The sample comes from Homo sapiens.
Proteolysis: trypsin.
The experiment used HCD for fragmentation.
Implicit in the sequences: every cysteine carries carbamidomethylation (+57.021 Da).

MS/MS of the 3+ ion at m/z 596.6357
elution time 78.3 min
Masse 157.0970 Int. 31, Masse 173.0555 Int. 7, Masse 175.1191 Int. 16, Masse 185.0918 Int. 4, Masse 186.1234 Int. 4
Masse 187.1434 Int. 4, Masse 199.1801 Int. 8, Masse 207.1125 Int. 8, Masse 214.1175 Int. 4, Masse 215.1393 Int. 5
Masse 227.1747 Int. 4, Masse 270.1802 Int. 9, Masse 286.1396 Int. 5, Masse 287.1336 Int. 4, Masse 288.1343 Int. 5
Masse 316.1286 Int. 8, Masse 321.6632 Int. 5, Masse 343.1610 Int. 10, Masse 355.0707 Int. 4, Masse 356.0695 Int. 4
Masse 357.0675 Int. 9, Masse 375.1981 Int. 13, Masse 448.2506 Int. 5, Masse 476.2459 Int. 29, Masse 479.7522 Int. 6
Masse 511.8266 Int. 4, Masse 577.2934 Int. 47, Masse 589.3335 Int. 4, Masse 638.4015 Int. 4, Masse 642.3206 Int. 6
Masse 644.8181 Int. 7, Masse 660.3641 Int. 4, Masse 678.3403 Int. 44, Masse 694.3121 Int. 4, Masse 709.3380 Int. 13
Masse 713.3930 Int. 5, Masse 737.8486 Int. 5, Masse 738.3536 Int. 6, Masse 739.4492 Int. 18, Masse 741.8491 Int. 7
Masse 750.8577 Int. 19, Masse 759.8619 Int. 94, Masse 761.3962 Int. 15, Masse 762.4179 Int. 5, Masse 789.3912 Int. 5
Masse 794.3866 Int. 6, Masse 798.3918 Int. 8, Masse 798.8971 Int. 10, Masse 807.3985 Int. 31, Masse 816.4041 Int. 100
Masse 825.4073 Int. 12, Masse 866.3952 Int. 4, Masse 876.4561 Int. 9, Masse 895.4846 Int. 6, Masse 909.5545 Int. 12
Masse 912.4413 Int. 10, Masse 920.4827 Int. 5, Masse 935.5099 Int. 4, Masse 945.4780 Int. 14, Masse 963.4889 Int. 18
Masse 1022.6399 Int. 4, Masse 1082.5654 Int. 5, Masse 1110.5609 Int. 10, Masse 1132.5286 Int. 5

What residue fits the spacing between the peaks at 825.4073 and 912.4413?
Between the peaks lies a gap of 87.0340, matching serine (S), for which the residue mass is 87.0320.

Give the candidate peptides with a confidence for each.
- (+43.01)-ILTERGYSFTTTAER	high

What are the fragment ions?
[(816.4041, "y14^2"), (759.8619, "y13^2"), (577.2934, "y5"), (678.3403, "y6"), (807.3985, "b14^2"), (157.0970, "b1"), (476.2459, "y4"), (750.8577, "y13-H2O^2"), (963.4889, "b8"), (175.1191, "y1"), (945.4780, "b8-H2O"), (709.3380, "y12^2"), (375.1981, "y3"), (825.4073, "y7"), (798.8971, "b14-H2O^2 M+1"), (912.4413, "y8"), (1110.5609, "b9"), (270.1802, "b2"), (876.4561, "b7"), (798.3918, "b14-H2O^2"), (644.8181, "y11^2"), (713.3930, "b6"), (1132.5286, "y10"), (215.1393, "int. LT"), (1082.5654, "a9"), (187.1434, "int. LT-CO"), (287.1336, "y2-NH3")]

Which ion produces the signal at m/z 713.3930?
The signal at m/z 713.3930 corresponds to b6, namely the first 6 residues (ILTERG), charge 1+.

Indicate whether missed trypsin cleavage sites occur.
The chain stayed uncut after R5, which makes 1.

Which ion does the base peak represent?
m/z: 816.4041 | Ion: y14^2 | Description: the last 14 residues (LTERGYSFTTTAER), charge 2+

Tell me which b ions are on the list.
b1, b2, b6, b7, b8, b9 and b14.